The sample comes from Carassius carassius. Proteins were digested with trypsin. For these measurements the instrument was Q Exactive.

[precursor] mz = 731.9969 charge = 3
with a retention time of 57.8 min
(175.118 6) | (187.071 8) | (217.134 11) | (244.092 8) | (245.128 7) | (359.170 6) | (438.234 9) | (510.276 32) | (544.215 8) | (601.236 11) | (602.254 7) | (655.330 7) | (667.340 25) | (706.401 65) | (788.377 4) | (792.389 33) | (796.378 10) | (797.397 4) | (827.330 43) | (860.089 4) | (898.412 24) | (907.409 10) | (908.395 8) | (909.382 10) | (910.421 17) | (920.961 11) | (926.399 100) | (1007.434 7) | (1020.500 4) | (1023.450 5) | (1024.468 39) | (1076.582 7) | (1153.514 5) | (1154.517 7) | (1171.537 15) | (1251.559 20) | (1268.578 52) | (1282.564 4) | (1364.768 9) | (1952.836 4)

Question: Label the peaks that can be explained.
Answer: y3 at 438.234 | y5 at 667.340 | y6 at 796.378 | y7 at 910.421 | y8 at 1024.468 | y9 at 1171.537 | y10 at 1268.578 | b2 at 244.092 | b4 at 544.215 | b5 at 601.236 | b7 at 827.330 | b8 at 926.399 | b9 at 1023.450 | y8-NH3 at 1007.434 | y9-NH3 at 1154.517 | y10-NH3 at 1251.559 | y13-H2O++ at 788.377 | b8-H2O at 908.395 | PF-CO internal at 217.134 | PF internal at 245.128 | PFN internal at 359.170 | PFNNE internal at 602.254

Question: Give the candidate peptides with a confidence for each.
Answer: NEYHGPEVPFNNETQYQK, probability 0.99

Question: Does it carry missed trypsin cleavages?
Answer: No, none.

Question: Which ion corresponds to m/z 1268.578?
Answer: Peak at m/z 1268.578, assigned y10: the last 10 residues (PFNNETQYQK), charge 1+.